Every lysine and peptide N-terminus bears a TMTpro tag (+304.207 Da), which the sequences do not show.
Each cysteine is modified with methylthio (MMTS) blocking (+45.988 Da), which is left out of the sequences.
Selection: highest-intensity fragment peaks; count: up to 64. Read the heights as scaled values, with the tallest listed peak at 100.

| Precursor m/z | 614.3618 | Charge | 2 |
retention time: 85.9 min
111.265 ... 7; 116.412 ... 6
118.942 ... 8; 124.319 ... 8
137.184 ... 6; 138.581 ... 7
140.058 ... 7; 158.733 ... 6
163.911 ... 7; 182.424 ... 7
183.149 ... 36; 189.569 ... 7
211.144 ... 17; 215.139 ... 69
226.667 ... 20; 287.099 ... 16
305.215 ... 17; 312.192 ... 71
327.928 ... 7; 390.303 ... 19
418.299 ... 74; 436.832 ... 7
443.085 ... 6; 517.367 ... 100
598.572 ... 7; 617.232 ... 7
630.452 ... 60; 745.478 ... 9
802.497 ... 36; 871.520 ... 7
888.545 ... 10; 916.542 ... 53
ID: IGGGIDVPVP (doubtful)
Precursor neutral mass: 1226.709 Da
Annotation: 215.139 y2, 305.215 whole tag, 312.192 y3, 390.303 a1, 418.299 b1, 888.545 a7, 916.542 b7

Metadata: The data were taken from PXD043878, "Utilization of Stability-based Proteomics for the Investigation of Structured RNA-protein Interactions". The biological source of the sample is Homo sapiens. The proteins had been digested by trypsin. Recorded with HCD fragmentation (instrument: Orbitrap Exploris 480).